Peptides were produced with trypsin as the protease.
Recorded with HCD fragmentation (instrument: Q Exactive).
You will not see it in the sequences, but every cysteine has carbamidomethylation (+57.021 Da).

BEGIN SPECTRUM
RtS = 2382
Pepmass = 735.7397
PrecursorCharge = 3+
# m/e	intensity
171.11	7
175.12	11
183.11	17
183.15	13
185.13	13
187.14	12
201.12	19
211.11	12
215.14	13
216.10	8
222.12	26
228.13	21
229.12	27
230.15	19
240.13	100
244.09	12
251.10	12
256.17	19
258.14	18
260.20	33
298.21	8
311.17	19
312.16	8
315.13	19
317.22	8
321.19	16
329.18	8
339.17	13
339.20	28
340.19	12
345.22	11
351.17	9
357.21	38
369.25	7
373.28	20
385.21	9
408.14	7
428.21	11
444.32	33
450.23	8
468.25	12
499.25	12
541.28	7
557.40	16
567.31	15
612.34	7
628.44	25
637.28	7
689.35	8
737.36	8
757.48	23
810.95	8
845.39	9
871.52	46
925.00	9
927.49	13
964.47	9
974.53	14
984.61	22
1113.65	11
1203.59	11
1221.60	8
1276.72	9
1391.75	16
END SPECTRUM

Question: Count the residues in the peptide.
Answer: Residues: 19.

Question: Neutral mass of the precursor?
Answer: Evaluating 3 × (m/z − 1.00728) gives 2204.197 Da.

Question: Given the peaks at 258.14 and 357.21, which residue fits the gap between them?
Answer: Observed 99.07, residue mass 99.07, matched to valine (V).

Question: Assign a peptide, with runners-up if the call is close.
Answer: EKVEVTKDYEINEAIALLK [very strong, 99%]

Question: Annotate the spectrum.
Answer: internal VT-H2O (183.11) | internal AI (185.13) | y3²⁺ (187.14) | internal VT (201.12) | internal VE-H2O (211.11) | internal NE-CO (216.10) | internal IN (228.13) | internal VE (229.12) | a2 (230.15) | b2-H2O (240.13) | internal NE (244.09) | internal AIA (256.17) | b2 (258.14) | y2 (260.20) | internal IAL (298.21) | internal NEA (315.13) | b3-H2O (339.20) | b3-NH3 (340.19) | b3 (357.21) | internal AIAL (369.25) | y3 (373.28) | internal EAIA (385.21) | internal DYE (408.14) | internal INEA (428.21) | y4 (444.32) | b4-H2O (468.25) | y5 (557.40) | b5-H2O (567.31) | y6 (628.44) | y7 (757.48) | y14²⁺ (810.95) | y8 (871.52) | y16²⁺ (925.00) | y17²⁺ (974.53) | y9 (984.61) | y10 (1113.65) | b10-H2O (1203.59) | b10 (1221.60) | y11 (1276.72) | y12 (1391.75)

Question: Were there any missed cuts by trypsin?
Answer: Cleavage was missed after K2 and K7, for a total of 2.

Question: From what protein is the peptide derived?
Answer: Large ribosomal subunit protein uL1 (rplA, B6ENR6), residues 13 to 31.